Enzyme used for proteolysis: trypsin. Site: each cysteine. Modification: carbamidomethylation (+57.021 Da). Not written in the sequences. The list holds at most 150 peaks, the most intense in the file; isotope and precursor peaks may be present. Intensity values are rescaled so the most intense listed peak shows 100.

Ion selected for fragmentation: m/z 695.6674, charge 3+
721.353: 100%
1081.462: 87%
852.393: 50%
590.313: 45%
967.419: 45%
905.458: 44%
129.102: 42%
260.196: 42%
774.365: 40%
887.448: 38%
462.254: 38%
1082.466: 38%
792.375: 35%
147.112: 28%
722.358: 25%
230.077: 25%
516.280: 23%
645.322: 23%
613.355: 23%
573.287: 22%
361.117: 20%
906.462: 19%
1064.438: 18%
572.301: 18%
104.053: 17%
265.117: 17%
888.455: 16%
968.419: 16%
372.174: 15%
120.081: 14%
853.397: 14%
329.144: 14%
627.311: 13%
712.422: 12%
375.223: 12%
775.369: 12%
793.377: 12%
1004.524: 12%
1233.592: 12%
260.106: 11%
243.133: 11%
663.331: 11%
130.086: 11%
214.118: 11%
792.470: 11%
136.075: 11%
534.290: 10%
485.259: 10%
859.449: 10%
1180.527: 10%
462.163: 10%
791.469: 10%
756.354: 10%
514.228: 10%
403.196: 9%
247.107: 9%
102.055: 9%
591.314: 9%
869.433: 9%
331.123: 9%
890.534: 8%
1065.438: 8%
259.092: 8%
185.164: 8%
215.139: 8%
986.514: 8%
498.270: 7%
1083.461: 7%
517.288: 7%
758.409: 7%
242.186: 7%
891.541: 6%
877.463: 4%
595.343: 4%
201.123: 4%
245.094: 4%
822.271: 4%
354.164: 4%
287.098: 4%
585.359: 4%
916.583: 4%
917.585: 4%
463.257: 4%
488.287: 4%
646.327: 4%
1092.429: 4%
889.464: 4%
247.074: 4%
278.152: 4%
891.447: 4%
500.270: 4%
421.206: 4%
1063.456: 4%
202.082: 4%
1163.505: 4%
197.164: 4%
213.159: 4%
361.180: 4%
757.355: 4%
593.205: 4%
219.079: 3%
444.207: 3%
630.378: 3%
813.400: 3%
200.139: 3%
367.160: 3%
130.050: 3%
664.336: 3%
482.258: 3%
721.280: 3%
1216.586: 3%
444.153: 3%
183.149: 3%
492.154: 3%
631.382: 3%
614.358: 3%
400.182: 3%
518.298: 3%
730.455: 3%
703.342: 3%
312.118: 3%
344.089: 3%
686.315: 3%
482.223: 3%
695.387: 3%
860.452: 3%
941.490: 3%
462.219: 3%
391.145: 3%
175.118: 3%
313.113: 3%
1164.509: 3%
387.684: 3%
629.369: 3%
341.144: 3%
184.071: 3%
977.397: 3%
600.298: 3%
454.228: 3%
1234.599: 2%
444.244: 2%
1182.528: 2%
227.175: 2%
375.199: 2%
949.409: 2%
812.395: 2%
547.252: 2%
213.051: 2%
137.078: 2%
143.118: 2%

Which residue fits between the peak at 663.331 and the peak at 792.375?
Delta = 129.044; match: glutamate (E) (residue mass 129.043).

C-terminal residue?
Lysine (K)

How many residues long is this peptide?
17 residues in total.

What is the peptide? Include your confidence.
EYKLEELVNDMMQSDLK - 0.99

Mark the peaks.
721.353	y6
1081.462	y9
852.393	y7
590.313	y5
967.419	y8
905.458	b7
129.102	y1-H2O
260.196	y2
774.365	b6-H2O
887.448	b7-H2O
462.254	y4
1082.466	y9 13C
792.375	b6
147.112	y1
722.358	y6 13C
230.077	int ND
516.280	b4-H2O
645.322	b5-H2O
573.287	y5-NH3
361.117	int NDM
906.462	b7 13C
1064.438	y9-NH3
572.301	y5-H2O
104.053	imm. M
265.117	a2
888.455	b7-H2O 13C
968.419	y8 13C
372.174	int LEE
853.397	y7 13C
329.144	int VND
375.223	y3
775.369	b6-H2O 13C
793.377	b6 13C
1004.524	b8
1233.592	b10
260.106	int MQ
243.133	int LE
663.331	b5
130.086	y1-NH3
214.118	int VN
136.075	imm. Y
534.290	b4
485.259	int LEEL
1180.527	y10
462.163	int MQSD
403.196	b3-H2O
102.055	a1
591.314	y5 13C
331.123	int QSD
1065.438	y9-NH3 13C
259.092	int EE
185.164	int LV-CO
215.139	int LE-CO
986.514	b8-H2O
1083.461	y9 13C2
517.288	b4-H2O 13C
242.186	y2-H2O
877.463	a7
354.164	int LEE-H2O
463.257	y4 13C
646.327	b5-H2O 13C
889.464	b7-H2O 13C2
247.074	int DM
500.270	int KLEE
421.206	b3
1063.456	y9-H2O
202.082	int ND-CO
1163.505	y10-NH3
213.159	int LV
361.180	y6++
219.079	int DM-CO
444.207	int QSDL
664.336	b5 13C
492.154	int NDMM
703.342	y6-H2O
391.145	int MMQ
313.113	int QSD-H2O
1164.509	y10-NH3 13C
387.684	b6-H2O++
1234.599	b10 13C
444.244	y4-H2O
949.409	y8-H2O
137.078	imm. Y 13C

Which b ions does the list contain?
b3, b4, b5, b6, b7, b8 and b10.